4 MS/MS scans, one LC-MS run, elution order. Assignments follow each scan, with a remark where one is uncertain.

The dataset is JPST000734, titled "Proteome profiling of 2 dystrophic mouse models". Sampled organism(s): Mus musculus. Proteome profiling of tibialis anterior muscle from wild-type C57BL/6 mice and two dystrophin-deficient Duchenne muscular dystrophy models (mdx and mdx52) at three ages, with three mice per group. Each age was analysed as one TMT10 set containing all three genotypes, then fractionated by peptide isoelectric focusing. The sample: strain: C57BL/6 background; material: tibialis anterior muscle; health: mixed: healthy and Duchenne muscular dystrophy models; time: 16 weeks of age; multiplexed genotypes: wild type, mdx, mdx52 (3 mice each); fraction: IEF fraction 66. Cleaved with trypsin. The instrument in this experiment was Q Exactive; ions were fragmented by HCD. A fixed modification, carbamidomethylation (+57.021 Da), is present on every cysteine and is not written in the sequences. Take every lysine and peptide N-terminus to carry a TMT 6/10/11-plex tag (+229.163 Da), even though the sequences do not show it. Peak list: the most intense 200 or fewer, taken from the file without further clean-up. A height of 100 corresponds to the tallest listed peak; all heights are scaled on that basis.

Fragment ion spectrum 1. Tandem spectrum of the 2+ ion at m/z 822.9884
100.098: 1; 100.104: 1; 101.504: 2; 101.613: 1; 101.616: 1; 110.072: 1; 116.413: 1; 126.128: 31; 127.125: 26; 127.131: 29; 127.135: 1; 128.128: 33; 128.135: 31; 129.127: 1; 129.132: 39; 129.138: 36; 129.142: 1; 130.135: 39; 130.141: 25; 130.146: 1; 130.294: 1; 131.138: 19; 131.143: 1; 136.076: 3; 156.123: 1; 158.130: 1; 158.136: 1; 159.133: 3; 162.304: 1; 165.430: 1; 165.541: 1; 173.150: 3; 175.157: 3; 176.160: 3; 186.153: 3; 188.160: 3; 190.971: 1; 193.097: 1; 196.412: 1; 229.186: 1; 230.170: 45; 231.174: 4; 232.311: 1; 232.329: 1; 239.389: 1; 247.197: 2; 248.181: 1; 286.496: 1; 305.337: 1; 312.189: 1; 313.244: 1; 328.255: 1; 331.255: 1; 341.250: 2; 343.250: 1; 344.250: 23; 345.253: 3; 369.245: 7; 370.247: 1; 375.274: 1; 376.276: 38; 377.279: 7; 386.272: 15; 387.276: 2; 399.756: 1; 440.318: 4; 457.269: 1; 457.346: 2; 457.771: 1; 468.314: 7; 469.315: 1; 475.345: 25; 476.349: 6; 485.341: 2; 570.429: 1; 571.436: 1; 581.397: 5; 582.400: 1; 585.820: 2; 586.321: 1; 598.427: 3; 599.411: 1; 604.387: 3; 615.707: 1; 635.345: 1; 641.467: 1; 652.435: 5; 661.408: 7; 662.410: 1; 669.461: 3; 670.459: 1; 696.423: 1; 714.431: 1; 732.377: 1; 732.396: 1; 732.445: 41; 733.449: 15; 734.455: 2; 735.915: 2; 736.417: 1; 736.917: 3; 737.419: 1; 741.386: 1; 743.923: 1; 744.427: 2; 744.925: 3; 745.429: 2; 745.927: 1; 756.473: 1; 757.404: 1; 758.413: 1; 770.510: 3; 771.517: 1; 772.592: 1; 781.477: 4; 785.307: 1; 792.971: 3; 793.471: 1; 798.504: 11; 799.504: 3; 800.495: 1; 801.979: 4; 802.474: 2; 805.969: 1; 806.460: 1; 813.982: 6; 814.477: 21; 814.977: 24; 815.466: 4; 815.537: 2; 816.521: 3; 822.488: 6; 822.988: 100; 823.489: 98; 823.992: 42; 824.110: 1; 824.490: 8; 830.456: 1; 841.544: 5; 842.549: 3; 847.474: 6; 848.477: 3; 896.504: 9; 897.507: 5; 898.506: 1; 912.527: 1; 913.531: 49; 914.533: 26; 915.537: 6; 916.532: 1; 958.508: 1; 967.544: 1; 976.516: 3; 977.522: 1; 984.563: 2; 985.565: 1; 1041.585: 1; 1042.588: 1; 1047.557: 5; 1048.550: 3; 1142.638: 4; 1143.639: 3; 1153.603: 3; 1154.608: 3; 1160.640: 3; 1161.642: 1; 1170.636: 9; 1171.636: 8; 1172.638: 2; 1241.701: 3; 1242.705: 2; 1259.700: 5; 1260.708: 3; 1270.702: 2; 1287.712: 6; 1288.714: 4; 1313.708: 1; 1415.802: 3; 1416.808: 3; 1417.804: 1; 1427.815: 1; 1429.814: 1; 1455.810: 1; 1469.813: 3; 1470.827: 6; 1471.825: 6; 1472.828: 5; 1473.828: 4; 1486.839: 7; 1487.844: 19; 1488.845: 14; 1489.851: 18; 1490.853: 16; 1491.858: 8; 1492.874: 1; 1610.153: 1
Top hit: RVLAEDAGEVK - 99%
Protein: Obscurin (Obscn, A2AAJ9)
Annotation:
y1 +K 376.276
y2 +V 475.345
y3 +E 604.387
y4 +G 661.408
y5 +A 732.445
y6 +D 847.474
y7 +E 976.516
y8 +A 1047.557
y9 +L 1160.640
y10 +V 1259.700
b1 +R 386.272
b2 +V 485.341
b3 +L 598.427
b4 +A 669.461
b5 +E 798.504
b5(2+) 399.756
b6 +D 913.531
b6(2+) 457.269
b7 +A 984.563
b8 +G 1041.585
b9 +E 1170.636
b9(2+) 585.820
y5-H2O 714.431
y7-H2O 958.508
y10-H2O 1241.701
b2-NH3 468.314
b3-NH3 581.397
b4-NH3 652.435
b5-NH3 781.477
b6-NH3 896.504
b7-NH3 967.544
b9-NH3 1153.603
a2 457.346
a3 570.429
a4 641.467
a5 770.510
a9 1142.638
precursor-H2O(2+) 813.982
precursor-NH3(2+) 814.477
precursor(2+) 822.988
cleaved tag 230.170
reporter ion 126.128
reporter ion 127.125
reporter ion 127.131
reporter ion 127.135
reporter ion 128.128
reporter ion 128.135
reporter ion 129.127
reporter ion 129.132
reporter ion 129.138
reporter ion 129.142
reporter ion 130.135
reporter ion 130.141
reporter ion 130.146
reporter ion 131.138
reporter ion 131.143
cleaved tag isotope 231.174
y1 isotope 377.279
b1 isotope 387.276
b2-NH3 isotope 469.315
y2 isotope 476.349
a3 isotope 571.436
b3-NH3 isotope 582.400
b9(2+) isotope 586.321
y4 isotope 662.410
b4 isotope 670.459
y5 isotope 733.449
y5 2nd isotope 734.455
a5 isotope 771.517
b5 isotope 799.504
precursor-NH3(2+) isotope 814.977
precursor(2+) isotope 823.489
precursor(2+) 2nd isotope 823.992
precursor(2+) 3rd isotope 824.490
y6 isotope 848.477
b6-NH3 isotope 897.507
b6-NH3 2nd isotope 898.506
b6 isotope 914.533
b6 2nd isotope 915.537
y7 isotope 977.522
b7 isotope 985.565
b8 isotope 1042.588
a9 isotope 1143.639
b9-NH3 isotope 1154.608
y9 isotope 1161.642
b9 isotope 1171.636
b9 2nd isotope 1172.638
y10-H2O isotope 1242.705
y10 isotope 1260.708

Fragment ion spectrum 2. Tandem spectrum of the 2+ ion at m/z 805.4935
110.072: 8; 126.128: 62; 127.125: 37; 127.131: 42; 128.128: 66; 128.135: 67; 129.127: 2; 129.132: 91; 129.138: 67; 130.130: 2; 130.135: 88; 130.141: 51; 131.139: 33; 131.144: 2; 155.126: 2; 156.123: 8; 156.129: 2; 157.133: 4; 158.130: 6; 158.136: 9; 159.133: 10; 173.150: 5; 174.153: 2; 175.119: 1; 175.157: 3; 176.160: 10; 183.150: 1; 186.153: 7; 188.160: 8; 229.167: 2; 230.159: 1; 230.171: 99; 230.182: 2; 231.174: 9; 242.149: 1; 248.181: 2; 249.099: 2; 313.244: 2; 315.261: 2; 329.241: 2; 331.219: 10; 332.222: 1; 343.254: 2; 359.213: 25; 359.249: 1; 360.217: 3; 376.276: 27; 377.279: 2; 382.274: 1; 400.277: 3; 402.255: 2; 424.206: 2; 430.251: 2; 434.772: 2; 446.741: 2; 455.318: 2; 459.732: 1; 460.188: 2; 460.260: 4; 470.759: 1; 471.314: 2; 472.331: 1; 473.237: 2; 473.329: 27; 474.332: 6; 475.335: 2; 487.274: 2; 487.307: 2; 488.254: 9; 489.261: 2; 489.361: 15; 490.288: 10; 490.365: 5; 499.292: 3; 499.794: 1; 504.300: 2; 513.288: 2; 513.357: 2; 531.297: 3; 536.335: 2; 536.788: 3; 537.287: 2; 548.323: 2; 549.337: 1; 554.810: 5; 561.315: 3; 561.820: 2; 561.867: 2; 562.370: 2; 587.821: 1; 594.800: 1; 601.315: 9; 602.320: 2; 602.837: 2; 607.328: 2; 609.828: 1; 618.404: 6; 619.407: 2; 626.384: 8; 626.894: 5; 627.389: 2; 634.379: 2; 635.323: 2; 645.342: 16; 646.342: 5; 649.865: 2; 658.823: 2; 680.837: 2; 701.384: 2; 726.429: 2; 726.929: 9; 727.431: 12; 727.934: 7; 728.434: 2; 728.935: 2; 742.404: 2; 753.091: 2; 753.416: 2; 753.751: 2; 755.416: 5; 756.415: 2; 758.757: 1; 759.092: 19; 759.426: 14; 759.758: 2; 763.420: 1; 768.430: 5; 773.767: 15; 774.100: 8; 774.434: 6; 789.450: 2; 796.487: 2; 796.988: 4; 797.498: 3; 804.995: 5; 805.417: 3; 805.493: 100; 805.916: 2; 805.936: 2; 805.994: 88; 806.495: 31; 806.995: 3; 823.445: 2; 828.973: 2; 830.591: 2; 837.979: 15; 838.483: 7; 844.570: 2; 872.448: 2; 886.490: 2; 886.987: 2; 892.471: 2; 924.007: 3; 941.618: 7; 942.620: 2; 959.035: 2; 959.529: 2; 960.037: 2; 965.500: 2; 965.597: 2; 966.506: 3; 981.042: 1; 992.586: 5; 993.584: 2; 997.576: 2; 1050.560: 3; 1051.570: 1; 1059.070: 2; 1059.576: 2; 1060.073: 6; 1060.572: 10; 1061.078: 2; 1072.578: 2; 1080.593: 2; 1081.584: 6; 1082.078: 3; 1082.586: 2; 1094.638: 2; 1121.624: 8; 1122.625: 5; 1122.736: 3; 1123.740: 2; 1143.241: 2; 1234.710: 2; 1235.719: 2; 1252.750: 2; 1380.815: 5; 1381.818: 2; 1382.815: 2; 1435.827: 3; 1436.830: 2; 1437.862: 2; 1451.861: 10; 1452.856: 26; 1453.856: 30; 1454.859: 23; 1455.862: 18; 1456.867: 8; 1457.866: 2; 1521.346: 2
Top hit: EEFKELK - 75% or something unlisted - 25%
Annotation:
y1 +K 376.276
y2 +L 489.361
y3 +E 618.404
y5 +FK 1122.736
y5(2+) 561.867
y6(2+) +E 626.384
b1 +E 359.213
b2 +E 488.254
b3 +F 635.323
b4 +K 992.586
b5 +E 1121.624
b5(2+) 561.315
b6 +L 1234.710
y1-NH3 359.249
y2-NH3 472.331
a1 331.219
a2 460.260
a3 607.328
precursor-H2O(2+) 796.487
precursor-NH3(2+) 796.988
precursor(2+) 805.493
cleaved tag 230.171
reporter ion 126.128
reporter ion 127.125
reporter ion 127.131
reporter ion 128.128
reporter ion 128.135
reporter ion 129.127
reporter ion 129.132
reporter ion 129.138
reporter ion 130.130
reporter ion 130.135
reporter ion 130.141
reporter ion 131.139
reporter ion 131.144
cleaved tag isotope 231.174
a1 isotope 332.222
b1 isotope 360.217
y1 isotope 377.279
b2 isotope 489.261
y2 isotope 490.365
b5(2+) isotope 561.820
y5(2+) isotope 562.370
y3 isotope 619.407
precursor(2+) isotope 805.994
precursor(2+) 2nd isotope 806.495
precursor(2+) 3rd isotope 806.995
b4 isotope 993.584
b5 isotope 1122.625
y5 isotope 1123.740
b6 isotope 1235.719

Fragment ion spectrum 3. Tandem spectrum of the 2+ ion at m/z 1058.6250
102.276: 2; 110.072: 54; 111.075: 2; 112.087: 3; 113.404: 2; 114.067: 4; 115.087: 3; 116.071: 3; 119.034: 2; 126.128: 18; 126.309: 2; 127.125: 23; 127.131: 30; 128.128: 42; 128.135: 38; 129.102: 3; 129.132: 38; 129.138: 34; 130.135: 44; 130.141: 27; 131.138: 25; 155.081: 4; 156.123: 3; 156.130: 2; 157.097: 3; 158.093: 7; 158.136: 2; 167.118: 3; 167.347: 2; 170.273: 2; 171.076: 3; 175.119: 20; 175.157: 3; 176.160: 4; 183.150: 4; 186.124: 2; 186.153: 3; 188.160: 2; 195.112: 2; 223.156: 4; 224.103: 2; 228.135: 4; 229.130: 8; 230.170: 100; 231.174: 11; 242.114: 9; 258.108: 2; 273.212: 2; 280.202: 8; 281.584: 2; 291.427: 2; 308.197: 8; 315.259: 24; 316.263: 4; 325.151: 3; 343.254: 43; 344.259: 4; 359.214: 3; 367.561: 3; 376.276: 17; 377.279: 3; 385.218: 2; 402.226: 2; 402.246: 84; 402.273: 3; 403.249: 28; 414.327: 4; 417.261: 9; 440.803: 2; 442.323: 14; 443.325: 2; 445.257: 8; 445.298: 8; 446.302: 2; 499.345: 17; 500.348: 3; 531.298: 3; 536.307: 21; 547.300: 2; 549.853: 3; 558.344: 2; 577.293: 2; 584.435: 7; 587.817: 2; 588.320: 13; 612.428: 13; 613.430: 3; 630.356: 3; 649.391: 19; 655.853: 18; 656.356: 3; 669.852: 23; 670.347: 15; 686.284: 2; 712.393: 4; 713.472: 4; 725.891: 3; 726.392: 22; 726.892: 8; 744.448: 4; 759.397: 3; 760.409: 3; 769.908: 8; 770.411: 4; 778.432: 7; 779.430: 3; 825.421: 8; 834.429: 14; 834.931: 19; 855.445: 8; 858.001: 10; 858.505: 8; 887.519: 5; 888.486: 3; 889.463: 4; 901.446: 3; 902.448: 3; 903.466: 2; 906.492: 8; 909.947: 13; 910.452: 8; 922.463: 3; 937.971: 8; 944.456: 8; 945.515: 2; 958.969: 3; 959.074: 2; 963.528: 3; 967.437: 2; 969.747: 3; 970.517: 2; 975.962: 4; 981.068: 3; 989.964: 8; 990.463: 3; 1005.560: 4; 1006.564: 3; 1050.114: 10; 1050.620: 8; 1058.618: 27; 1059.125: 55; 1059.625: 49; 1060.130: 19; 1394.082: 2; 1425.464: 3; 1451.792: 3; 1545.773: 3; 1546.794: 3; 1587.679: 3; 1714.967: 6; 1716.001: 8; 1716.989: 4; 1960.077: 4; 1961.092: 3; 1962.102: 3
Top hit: LVGLTGTKEEIDGVAR - 99%
Protein: Protein SCO1 homolog, mitochondrial (Sco1, Q5SUC9)
Annotation:
y1 +R 175.119
y4 +GVA 402.246
y6 +ID 630.356
y7 +E 759.397
b1 +L 343.254
b2 +V 442.323
b3 +G 499.345
b4 +L 612.428
b5 +T 713.472
b12(2+) 858.001
y1-NH3 158.093
y2-NH3 229.130
y4-NH3 385.218
a1 315.259
a2 414.327
a4 584.435
precursor-NH3(2+) 1050.114
precursor(2+) 1058.618
int(GVA) 228.135
imm. R-NH3 112.087
cleaved tag 230.170
reporter ion 126.128
reporter ion 127.125
reporter ion 127.131
reporter ion 128.128
reporter ion 128.135
reporter ion 129.132
reporter ion 129.138
reporter ion 130.135
reporter ion 130.141
reporter ion 131.138
cleaved tag isotope 231.174
a1 isotope 316.263
b1 isotope 344.259
y4 isotope 403.249
b2 isotope 443.325
b3 isotope 500.348
b4 isotope 613.430
b12(2+) isotope 858.505
precursor-NH3(2+) isotope 1050.620
precursor(2+) isotope 1059.125
precursor(2+) 2nd isotope 1059.625
precursor(2+) 3rd isotope 1060.130

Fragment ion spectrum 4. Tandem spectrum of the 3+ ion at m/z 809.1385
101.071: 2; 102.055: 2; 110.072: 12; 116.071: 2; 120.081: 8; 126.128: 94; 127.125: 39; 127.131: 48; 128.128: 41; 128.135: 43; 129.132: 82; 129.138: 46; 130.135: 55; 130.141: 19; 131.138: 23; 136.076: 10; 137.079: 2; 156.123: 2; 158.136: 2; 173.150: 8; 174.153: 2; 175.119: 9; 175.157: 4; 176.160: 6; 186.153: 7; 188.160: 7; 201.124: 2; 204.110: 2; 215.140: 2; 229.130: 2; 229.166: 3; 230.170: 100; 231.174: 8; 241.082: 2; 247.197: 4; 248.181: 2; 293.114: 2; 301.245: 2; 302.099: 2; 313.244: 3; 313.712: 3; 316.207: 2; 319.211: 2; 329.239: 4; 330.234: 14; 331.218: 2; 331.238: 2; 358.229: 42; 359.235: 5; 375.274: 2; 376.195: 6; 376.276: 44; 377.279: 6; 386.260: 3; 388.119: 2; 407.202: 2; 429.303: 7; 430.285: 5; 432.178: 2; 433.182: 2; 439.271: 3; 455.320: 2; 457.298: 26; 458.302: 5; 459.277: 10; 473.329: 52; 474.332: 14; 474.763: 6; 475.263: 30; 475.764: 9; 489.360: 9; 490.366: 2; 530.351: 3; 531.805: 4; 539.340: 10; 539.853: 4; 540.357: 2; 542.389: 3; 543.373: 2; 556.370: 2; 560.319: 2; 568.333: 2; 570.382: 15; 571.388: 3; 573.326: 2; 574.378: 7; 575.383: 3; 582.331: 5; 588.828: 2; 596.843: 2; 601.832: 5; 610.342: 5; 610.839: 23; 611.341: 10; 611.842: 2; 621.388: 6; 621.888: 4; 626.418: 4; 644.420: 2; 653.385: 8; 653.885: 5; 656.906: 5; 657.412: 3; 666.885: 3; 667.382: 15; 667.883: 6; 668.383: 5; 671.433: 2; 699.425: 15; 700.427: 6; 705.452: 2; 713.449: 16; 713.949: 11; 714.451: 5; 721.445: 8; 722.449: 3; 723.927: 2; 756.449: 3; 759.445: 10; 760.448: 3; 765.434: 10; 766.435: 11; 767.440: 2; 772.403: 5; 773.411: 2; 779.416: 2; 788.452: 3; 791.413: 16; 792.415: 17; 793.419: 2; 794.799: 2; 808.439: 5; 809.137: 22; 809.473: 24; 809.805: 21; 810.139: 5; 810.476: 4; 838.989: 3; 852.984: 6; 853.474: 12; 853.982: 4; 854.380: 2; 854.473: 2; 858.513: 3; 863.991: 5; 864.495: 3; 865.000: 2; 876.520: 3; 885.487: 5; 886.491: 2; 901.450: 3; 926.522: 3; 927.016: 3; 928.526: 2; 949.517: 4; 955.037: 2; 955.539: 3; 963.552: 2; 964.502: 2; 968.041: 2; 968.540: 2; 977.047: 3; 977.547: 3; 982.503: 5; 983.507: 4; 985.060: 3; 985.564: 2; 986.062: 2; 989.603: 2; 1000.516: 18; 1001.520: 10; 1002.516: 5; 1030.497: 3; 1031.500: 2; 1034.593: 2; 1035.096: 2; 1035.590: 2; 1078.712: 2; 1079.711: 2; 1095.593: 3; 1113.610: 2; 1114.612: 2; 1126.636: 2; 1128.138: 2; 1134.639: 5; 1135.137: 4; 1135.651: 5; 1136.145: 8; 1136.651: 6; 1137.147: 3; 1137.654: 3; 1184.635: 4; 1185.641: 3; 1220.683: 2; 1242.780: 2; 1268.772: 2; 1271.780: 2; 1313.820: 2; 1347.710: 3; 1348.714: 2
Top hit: QVLEGEDIAYKFTPK - 99%
Protein: Lamin-B2 (Lmnb2, P21619)
Annotation:
y1 +K 376.276
y2 +P 473.329
y3 +T 574.378
y4 +F 721.445
y5 +K 1078.712
y5(2+) 539.853
y6(2+) +Y 621.388
y7(2+) +A 656.906
y8(2+) +I 713.449
y11(2+) +GED 863.991
y13(2+) +LE 985.060
y14(2+) +V 1034.593
b1 +Q 358.229
b2 +V 457.298
b3 +L 570.382
b4 +E 699.425
b5 +G 756.449
b6 +E 885.487
b7 +D 1000.516
b8 +I 1113.610
b9 +A 1184.635
b10 +Y 1347.710
b11(2+) +K 852.984
b12(2+) +F 926.522
b13(2+) +T 977.047
y2-H2O 455.320
y3-H2O 556.370
b7-H2O 982.503
b8-H2O 1095.593
b13-H2O(2+) 968.041
a1 330.234
a2 429.303
a3 542.389
a4 671.433
precursor(3+) 809.137
int(GED) 302.099
int(IAYK) 705.452
imm. Q 101.071
imm. E 102.055
imm. F 120.081
imm. Y 136.076
cleaved tag 230.170
reporter ion 126.128
reporter ion 127.125
reporter ion 127.131
reporter ion 128.128
reporter ion 128.135
reporter ion 129.132
reporter ion 129.138
reporter ion 130.135
reporter ion 130.141
reporter ion 131.138
imm. Y isotope 137.079
cleaved tag isotope 231.174
a1 isotope 331.238
b1 isotope 359.235
y1 isotope 377.279
b2 isotope 458.302
y2 isotope 474.332
y5(2+) isotope 540.357
b3 isotope 571.388
y3 isotope 575.383
y6(2+) isotope 621.888
y7(2+) isotope 657.412
b4 isotope 700.427
y8(2+) isotope 713.949
y8(2+) 2nd isotope 714.451
y4 isotope 722.449
precursor(3+) isotope 809.473
precursor(3+) 2nd isotope 809.805
precursor(3+) 3rd isotope 810.139
y11(2+) isotope 864.495
y11(2+) 2nd isotope 865.000
b6 isotope 886.491
b12(2+) isotope 927.016
b13-H2O(2+) isotope 968.540
b13(2+) isotope 977.547
b7-H2O isotope 983.507
y13(2+) isotope 985.564
y13(2+) 2nd isotope 986.062
b7 isotope 1001.520
b7 2nd isotope 1002.516
y14(2+) isotope 1035.096
y14(2+) 2nd isotope 1035.590
y5 isotope 1079.711
b8 isotope 1114.612
b9 isotope 1185.641
b10 isotope 1348.714